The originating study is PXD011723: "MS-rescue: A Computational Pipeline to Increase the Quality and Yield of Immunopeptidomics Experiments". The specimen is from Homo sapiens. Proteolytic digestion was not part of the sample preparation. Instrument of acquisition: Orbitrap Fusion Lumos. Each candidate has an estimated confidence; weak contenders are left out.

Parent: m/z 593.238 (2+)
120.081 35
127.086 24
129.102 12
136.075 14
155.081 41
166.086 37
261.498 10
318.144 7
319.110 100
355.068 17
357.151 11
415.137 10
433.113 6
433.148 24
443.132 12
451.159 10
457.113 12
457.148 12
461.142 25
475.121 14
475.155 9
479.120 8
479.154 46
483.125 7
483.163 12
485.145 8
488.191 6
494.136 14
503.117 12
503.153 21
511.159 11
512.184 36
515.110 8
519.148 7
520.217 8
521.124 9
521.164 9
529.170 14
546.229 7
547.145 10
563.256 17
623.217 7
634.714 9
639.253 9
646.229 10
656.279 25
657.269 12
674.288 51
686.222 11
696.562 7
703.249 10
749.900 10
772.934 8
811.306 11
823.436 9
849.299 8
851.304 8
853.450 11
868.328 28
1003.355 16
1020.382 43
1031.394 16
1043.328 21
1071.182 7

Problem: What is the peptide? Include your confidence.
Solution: GPYMPQC[Carbamidomethyl]DAF
Estimated probability: 95%

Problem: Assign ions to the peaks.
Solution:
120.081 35 imm F
127.086 24 a2
129.102 12 unassigned
136.075 14 imm Y
155.081 41 b2
166.086 37 y1
261.498 10 unassigned
318.144 7 b3
319.110 100 unassigned
355.068 17 unassigned
357.151 11 unassigned
415.137 10 unassigned
433.113 6 unassigned
433.148 24 unassigned
443.132 12 unassigned
451.159 10 unassigned
457.113 12 unassigned
457.148 12 unassigned
461.142 25 unassigned
475.121 14 unassigned
475.155 9 unassigned
479.120 8 unassigned
479.154 46 unassigned
483.125 7 unassigned
483.163 12 unassigned
485.145 8 unassigned
488.191 6 unassigned
494.136 14 unassigned
503.117 12 unassigned
503.153 21 unassigned
511.159 11 unassigned
512.184 36 y4
515.110 8 unassigned
519.148 7 unassigned
520.217 8 int(YMPQ)
521.124 9 unassigned
521.164 9 unassigned
529.170 14 unassigned
546.229 7 b5
547.145 10 unassigned
563.256 17 unassigned
623.217 7 y5-NH3
634.714 9 unassigned
639.253 9 unassigned
646.229 10 unassigned
656.279 25 b6-H2O
657.269 12 b6-NH3
674.288 51 b6
686.222 11 unassigned
696.562 7 unassigned
703.249 10 unassigned
749.900 10 unassigned
772.934 8 unassigned
811.306 11 unassigned
823.436 9 unassigned
849.299 8 unassigned
851.304 8 y7-NH3
853.450 11 unassigned
868.328 28 y7
1003.355 16 b9-NH3
1020.382 43 b9
1031.394 16 y8
1043.328 21 unassigned
1071.182 7 unassigned

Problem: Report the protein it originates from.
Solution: Thyroglobulin (TG, P01266), residues 1025 to 1034.

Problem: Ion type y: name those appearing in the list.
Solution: y1, y4, y7 and y8.

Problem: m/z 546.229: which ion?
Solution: At m/z 546.229 the ion is b5, which denotes the first 5 residues (GPYMP), charge 1+.

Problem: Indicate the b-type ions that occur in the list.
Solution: b2, b3, b5, b6 and b9.